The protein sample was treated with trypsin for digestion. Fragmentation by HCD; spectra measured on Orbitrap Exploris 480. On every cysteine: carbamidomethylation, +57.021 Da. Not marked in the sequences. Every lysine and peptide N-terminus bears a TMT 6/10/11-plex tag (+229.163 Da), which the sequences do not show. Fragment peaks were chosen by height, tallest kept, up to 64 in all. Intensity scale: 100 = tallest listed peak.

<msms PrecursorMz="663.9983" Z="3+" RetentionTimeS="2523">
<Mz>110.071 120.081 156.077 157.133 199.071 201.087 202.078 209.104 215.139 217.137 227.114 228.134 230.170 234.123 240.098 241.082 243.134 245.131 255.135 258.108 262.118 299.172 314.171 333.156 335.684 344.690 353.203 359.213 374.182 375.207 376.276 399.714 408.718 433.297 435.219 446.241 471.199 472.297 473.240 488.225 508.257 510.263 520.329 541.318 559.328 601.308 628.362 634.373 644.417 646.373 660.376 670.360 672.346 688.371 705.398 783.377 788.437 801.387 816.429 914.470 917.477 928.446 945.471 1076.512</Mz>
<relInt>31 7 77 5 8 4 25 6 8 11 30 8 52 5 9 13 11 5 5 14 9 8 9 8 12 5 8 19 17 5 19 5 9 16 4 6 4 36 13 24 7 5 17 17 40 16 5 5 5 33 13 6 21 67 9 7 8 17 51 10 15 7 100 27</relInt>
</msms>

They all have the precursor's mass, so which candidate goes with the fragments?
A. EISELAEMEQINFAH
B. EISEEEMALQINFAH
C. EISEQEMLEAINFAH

Answer: C
The matched b and y ions number 9 for A, 9 for B and 15 for C.

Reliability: 99%
Fragment assignments: [(156.077, "y1"), (227.114, "y2"), (374.182, "y3"), (488.225, "y4"), (601.308, "y5"), (672.346, "y6"), (801.387, "y7"), (914.470, "y8"), (359.213, "b1"), (472.297, "b2"), (559.328, "b3"), (688.371, "b4"), (816.429, "b5"), (945.471, "b6"), (1076.512, "b7"), (209.104, "y2-18"), (471.199, "y4-17"), (783.377, "y7-18"), (541.318, "b3-18"), (670.360, "b4-18"), (928.446, "b6-17"), (660.376, "a4"), (788.437, "a5"), (917.477, "a6"), (201.087, "internal-EA"), (215.139, "internal-LE-28"), (217.137, "internal-ML-28"), (228.134, "internal-IN"), (234.123, "internal-NF-28"), (240.098, "internal-EQ-18"), (243.134, "internal-LE"), (245.131, "internal-ML"), (258.108, "internal-EQ"), (262.118, "internal-NF"), (299.172, "internal-AIN"), (314.171, "internal-LEA"), (333.156, "internal-NFA"), (446.241, "internal-AINF"), (110.071, "Imm-H"), (120.081, "Imm-F"), (230.170, "intact tag")]